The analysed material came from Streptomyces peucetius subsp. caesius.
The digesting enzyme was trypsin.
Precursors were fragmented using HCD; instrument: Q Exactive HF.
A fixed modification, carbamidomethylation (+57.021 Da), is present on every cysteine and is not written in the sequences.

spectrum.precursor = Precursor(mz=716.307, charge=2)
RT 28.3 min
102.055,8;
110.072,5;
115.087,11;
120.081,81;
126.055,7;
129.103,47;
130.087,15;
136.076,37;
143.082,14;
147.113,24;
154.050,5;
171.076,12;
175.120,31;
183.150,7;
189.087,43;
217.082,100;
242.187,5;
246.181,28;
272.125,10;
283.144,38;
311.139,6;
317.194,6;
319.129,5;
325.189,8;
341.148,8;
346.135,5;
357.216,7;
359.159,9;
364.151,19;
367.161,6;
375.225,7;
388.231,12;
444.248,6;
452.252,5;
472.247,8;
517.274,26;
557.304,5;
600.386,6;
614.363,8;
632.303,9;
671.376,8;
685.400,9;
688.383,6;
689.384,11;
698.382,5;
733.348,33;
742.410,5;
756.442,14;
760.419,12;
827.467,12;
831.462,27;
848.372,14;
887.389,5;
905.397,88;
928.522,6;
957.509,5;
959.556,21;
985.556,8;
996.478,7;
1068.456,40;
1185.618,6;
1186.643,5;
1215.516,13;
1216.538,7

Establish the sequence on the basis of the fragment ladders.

The precursor sits at m/z 716.307 with charge 2+, so the neutral mass is 1430.599 Da.

y ladder, starting at 19.018 for water plus a proton, read from the C-terminus:
y1 175.120: +156.102 = R
y3 317.194: +142.074 = perhaps A + A
y4 388.231: +71.037 = A
y5 517.274: +129.043 = E
y6 632.303: +115.029 = D
y7 733.348: +101.045 = T
y8 848.372: +115.024 = D
y9 905.397: +57.025 = G
y10 1068.456: +163.059 = Y
Step from the final y ion to the whole peptide (MH+): 363.15 = an open gap

b ions in order from the N-terminus, measured from a proton (1.007):
b2 217.082: +216.075 = a gap that could be D + T, or E + S
b3 364.151: +147.069 = F

Together the steps give [gap 216.075]FYGDTDEA[gap 142.074]R, with each open stretch written as its mass.

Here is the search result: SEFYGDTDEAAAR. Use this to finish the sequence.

The gap of 216.075 is SE, calculated 216.075.
The gap of 142.074 is AA, calculated 142.074.
Calculated mass 1430.595 Da; observed 1430.599 Da.

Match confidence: very strong, 99%
Marked peaks: 217.082 = b2 | 905.397 = y9 | 120.081 = immonium F | 189.087 = a2 | 1068.456 = y10 | 283.144 = int FY-CO | 136.076 = immonium Y | 733.348 = y7 | 175.120 = y1 | 517.274 = y5 | 364.151 = b3 | 143.082 = int AA | 848.372 = y8 | 388.231 = y4 | 115.087 = int AA-CO | 272.125 = int EAA | 632.303 = y6 | 102.055 = immonium E | 311.139 = int FY | 317.194 = y3 | 887.389 = y9-H2O